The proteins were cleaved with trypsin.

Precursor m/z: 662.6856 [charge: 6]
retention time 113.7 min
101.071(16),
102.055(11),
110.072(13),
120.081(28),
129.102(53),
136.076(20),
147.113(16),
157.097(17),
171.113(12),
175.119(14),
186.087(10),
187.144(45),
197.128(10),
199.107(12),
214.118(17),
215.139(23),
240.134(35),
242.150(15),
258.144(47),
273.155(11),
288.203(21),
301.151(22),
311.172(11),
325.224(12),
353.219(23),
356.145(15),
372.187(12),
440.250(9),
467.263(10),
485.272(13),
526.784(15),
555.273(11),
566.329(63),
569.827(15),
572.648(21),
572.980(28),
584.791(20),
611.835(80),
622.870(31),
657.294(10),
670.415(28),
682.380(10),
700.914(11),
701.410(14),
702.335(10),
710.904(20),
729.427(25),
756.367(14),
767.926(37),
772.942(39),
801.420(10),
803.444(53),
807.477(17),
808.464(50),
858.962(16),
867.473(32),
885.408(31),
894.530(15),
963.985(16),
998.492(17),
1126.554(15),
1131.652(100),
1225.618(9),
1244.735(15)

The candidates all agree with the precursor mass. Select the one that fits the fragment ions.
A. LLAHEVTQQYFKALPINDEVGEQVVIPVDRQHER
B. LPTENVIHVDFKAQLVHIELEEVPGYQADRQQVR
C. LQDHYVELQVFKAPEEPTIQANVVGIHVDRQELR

C
Matched b and y ions per candidate: 1 for A, 3 for B and 19 for C.

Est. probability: 99%
Fragment annotation:
  101.071 Imm-Q
  102.055 Imm-E
  110.072 Imm-H
  120.081 Imm-F
  136.076 Imm-Y
  175.119 y1
  242.150 b2
  273.155 y4²⁺
  288.203 y2
  356.145 internal-PEE
  440.250 internal-PTIQ
  526.784 y8²⁺
  611.835 y10²⁺
  657.294 b5
  682.380 y18³⁺
  701.410 y5
  710.904 y12²⁺
  756.367 b6
  767.926 y13²⁺
  803.444 y14²⁺
  858.962 y15-NH3²⁺
  867.473 y15²⁺
  885.408 b7
  963.985 b16²⁺
  998.492 b8
  1126.554 b9
  1225.618 b10
Likely also present: GVTIASGGVLPNIHPELLAK (3+), giving y1 147.113, b2 157.097, b3 258.144, y6 670.415, y10 1131.652, y11 1244.735